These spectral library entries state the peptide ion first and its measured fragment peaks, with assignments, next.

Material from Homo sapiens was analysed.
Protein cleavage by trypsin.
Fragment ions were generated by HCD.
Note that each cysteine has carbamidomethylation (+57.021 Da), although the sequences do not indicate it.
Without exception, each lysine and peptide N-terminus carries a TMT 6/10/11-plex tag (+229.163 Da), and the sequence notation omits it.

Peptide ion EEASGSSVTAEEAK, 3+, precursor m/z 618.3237
110.071/6
112.087/5
136.076/6
145.097/8
158.092/9
173.092/13
175.119/42
176.160/5
183.113/5
188.160/4
201.087/5
227.103/9
230.170/54 [whole tag]
248.181/8
298.140/13
301.244/4
314.661/6
326.135/20
329.239/5
331.217/7 [a1]
343.172/5
359.213/7 [b1]
376.276/53 [y1]
386.688/4
421.199/6
447.313/36 [y2]
448.215/15
461.204/6
484.795/19
485.297/78
488.257/8 [b2]
529.296/5
539.267/5
543.321/7
558.345/6 [y3-H2O]
559.293/11 [b3]
576.356/25 [y3]
577.315/4
586.339/100
600.398/8
609.329/14
609.822/4
646.325/9 [b4]
660.360/4
687.388/6 [y4-H2O]
703.347/15 [b5]
705.399/20 [y4]
772.367/12 [b6-H2O]
776.437/14 [y5]
788.451/4
790.377/18 [b6]
811.461/4
812.460/7
813.466/9
849.416/7
859.398/27 [b7-H2O]
877.401/29
976.481/6 [b8]
1014.543/12
1016.551/9
1059.519/6 [b9-H2O]
1060.529/6 [b9-H2O isotope]
1077.539/10
1078.543/19
Estimated confidence: high, 99%